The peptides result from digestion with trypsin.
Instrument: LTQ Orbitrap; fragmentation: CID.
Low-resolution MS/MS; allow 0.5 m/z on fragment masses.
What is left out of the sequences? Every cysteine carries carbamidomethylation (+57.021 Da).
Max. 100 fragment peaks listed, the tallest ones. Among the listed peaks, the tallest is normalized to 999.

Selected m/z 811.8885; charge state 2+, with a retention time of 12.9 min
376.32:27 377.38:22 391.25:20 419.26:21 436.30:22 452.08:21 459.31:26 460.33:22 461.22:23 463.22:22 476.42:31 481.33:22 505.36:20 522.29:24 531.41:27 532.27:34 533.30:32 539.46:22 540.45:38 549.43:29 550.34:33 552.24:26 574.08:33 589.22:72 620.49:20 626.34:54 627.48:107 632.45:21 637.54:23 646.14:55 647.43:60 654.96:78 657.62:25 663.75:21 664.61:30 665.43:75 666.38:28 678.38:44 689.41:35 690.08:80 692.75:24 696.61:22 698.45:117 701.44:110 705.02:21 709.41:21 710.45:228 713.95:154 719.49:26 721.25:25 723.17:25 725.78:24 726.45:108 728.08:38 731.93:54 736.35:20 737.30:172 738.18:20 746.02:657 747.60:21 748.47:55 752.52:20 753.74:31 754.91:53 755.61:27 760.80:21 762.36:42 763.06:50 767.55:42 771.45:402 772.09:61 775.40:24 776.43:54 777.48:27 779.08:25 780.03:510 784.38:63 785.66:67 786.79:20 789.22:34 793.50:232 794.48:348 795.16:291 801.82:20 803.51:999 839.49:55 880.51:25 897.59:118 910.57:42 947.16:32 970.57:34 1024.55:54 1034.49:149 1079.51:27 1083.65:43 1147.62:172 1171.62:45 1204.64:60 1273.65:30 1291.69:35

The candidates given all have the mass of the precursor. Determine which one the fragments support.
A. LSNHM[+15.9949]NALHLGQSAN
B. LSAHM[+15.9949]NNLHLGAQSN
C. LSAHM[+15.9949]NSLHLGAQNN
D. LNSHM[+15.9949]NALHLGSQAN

Option: D; peptide: LNSHM[+15.9949]NALHLGSQAN.

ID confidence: high, 99%
Assigned peaks: y4 (419.26) | y7 (726.45) | y8 (839.49) | y9 (910.57) | y10 (1024.55) | y11 (1171.62) | y13^2+ (698.45) | b7 (784.38) | b8 (897.59) | b9 (1034.49) | b10 (1147.62) | b11 (1204.64) | b12 (1291.69) | b13^2+ (710.45) | b14^2+ (746.02) | y7-NH3 (709.41) | b8-NH3 (880.51) | b12-H2O (1273.65) | b13-H2O^2+ (701.44)